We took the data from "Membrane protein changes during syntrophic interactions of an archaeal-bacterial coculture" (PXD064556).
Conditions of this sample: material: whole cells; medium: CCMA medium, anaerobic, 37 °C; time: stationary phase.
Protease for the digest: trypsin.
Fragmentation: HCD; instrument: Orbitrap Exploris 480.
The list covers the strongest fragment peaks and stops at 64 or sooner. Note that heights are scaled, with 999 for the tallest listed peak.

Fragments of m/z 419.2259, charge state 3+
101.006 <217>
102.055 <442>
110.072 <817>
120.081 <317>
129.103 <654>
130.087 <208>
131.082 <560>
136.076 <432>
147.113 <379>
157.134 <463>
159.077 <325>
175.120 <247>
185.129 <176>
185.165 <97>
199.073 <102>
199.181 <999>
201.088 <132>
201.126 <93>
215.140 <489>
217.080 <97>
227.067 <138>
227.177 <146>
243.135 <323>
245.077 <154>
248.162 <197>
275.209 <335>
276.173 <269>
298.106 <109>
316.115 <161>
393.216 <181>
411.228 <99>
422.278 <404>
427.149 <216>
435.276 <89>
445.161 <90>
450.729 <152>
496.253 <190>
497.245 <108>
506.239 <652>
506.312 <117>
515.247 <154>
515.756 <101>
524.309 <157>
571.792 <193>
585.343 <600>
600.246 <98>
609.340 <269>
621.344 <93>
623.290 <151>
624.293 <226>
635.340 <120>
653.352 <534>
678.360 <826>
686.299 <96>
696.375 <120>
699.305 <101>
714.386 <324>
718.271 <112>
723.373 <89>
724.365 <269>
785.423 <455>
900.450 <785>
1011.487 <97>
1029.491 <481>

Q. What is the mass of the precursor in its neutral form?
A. The calculation (m/z − 1.00728) × 3 returns 1254.656 Da.

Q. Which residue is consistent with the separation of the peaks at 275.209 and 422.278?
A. The gap is 147.069, which matches phenylalanine (F), residue mass 147.068.

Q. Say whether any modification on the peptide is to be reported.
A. Negative.

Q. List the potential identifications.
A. IIEDAEYFKK
Conf.: almost certain

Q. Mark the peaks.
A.
102.055 immonium E
120.081 immonium F
129.103 y1-H2O+
130.087 y1-NH3+
136.076 immonium Y
147.113 y1+
199.181 a2+
201.088 internal AE
215.140 internal IE-CO
227.067 internal ED-H2O
227.177 b2+
243.135 internal IE
245.077 internal ED
275.209 y2+
276.173 internal FK
298.106 internal EDA-H2O
316.115 internal EDA
393.216 y6++
422.278 y3+
445.161 internal EDAE
450.729 y7++
515.247 y8++
571.792 y9++
585.343 y4+
696.375 y5-H2O+
714.386 y5+
785.423 y6+
900.450 y7+
1011.487 y8-H2O+
1029.491 y8+

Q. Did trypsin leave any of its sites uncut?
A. Count: 1. Location: after K9.